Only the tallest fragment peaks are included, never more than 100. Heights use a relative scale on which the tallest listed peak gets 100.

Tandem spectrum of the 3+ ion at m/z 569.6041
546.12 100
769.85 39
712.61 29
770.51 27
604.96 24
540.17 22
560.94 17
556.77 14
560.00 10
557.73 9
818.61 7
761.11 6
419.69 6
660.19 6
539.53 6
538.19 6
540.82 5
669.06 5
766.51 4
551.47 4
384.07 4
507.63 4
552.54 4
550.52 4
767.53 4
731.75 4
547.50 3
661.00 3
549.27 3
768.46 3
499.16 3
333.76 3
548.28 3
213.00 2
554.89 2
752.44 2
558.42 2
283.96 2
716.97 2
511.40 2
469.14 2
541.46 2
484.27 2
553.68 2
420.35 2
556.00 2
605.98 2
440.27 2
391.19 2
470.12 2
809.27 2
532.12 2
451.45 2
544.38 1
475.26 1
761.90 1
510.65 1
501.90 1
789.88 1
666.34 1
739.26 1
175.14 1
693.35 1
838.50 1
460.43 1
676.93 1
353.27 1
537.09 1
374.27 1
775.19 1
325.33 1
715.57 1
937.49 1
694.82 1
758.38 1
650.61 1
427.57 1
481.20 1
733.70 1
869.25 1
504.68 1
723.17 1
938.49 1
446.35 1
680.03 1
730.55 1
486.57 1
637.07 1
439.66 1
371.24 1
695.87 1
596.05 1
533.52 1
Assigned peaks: 333.76 y5^2+, 540.82 y9^2+, 604.96 y11^2+, 669.06 y12^2+, 712.61 y13^2+, 769.85 y14^2+, 818.61 y15^2+, 546.12 y15^3+, 499.16 b5
Best hit: APDSQGALEGDKFSER, probability 0.99
Modified residues: none
Chemical formula: C71H111N21O28
Mass error: -0.2 ppm
Matched intensity: 45%
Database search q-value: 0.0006
From protein: Hyaluronan/mRNA-binding protein domain-containing protein (KIW84_033284, A0A9D4XWH1)
Protein positions: 109-124
Protein's organism: Pisum sativum
Residues whose order the peaks leave open: G6-A7, L8-D11, K12-R16

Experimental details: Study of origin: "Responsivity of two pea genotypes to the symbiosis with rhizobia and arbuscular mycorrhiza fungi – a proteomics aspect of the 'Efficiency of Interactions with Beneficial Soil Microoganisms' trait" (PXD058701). The sample material stems from Lathyrus oleraceus. Sample details: strain: k-3358 (low responsive); material: root; treatment: Rhizobium leguminosarum bv. viciae RCAM 1026 + arbuscular mycorrhizal fungi; time: 4 weeks growth; medium: non-sterile soil. enzyme=trypsin. Precursors were fragmented using CID; instrument: LTQ Orbitrap. Fragment tolerance: 0.5 m/z.